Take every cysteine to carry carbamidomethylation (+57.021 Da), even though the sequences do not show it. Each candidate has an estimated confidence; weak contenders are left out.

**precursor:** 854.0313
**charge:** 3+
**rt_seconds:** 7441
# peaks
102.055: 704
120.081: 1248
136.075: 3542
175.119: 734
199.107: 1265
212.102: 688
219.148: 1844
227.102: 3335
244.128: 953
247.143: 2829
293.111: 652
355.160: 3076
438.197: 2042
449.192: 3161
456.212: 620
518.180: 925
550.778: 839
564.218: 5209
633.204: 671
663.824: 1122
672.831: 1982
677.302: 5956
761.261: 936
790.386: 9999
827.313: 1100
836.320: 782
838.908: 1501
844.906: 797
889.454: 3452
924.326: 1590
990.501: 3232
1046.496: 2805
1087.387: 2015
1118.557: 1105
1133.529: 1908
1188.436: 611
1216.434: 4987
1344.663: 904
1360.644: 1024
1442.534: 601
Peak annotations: y1 = 175.119 | y3 = 449.192 | y4 = 564.218 | y5 = 677.302 | y6 = 790.386 | y7 = 889.454 | y8 = 990.501 | y9 = 1118.557 | y11 = 1344.663 | y11++ = 672.831 | b4 = 518.180 | b5 = 633.204 | b7 = 761.261 | b8 = 924.326 | b9 = 1087.387 | b10 = 1216.434 | b12 = 1442.534 | b14++ = 836.320 | y9-H2O++ = 550.778 | y11-H2O++ = 663.824 | b14-H2O++ = 827.313 | a10 = 1188.436 | internal EP-CO = 199.107 | internal EP = 227.102 | internal YE = 293.111 | internal PEQ = 355.160 | E immonium = 102.055 | Y immonium = 136.075
Possible identities:
1) GCYHN[+0.9840]GAYYEPEQTVLIDNCR (99%)
Monoisotopic mass: 2559.0795 Da; Mass error: -2.9 ppm; Share of listed intensity explained: 78%; From protein: IgGFc-binding protein (FCGBP, Q9Y6R7); Protein positions: 2787-2807; Organism: Homo sapiens; Neutral mass: 2559.072 Da; Order not fixed by the main ion series: G1-H4, G6-A7, P11-E12, N19-C20

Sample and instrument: The sample material stems from Homo sapiens. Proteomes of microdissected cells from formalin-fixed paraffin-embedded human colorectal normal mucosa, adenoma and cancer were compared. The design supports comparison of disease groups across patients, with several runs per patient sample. Sample conditions: material: colorectal tissue, microdissected cells (FFPE); clinical group: normal mucosa. Fragmentation = HCD.